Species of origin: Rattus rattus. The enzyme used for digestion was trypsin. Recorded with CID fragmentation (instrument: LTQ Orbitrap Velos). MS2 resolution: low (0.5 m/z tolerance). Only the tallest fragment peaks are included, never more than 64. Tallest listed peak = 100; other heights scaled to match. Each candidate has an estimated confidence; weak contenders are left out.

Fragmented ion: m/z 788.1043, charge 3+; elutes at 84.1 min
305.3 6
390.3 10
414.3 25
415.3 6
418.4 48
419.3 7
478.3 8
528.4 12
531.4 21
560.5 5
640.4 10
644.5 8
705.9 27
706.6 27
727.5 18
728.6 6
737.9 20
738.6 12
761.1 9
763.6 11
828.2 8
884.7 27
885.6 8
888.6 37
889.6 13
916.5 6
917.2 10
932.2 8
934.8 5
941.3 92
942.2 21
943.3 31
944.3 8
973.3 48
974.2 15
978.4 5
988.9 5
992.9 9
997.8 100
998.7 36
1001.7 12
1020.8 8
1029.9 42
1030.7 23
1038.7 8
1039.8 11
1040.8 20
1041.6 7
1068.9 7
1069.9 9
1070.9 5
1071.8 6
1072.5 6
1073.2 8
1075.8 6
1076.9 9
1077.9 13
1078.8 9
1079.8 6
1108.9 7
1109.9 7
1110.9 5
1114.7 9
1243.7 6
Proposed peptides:
* [+304.2054]-IIIEDLLEATRSPEVGM[+15.9949]R | 99%
Modifications: an iTRAQ 8-plex tag on the N-terminus and oxidation on M17
Theoretical neutral mass: 2361.2881 Da
Intensity explained: 29%
Bonds covered: 9 of 17
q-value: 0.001
Measured neutral mass: 2361.291 Da
Peak annotations: 418.4: b1, 973.3: y17^2, 888.6: b5, 943.3: b14^2, 531.4: b2, 737.9: y13^2, 889.6: b5 isotope, 1001.7: b6, 390.3: a1, 992.9: b15^2, 1114.7: b7, 478.3: y4, 644.5: b3, 419.3: b1 isotope, 1243.7: b8, 916.5: y16^2, 560.5: y10^2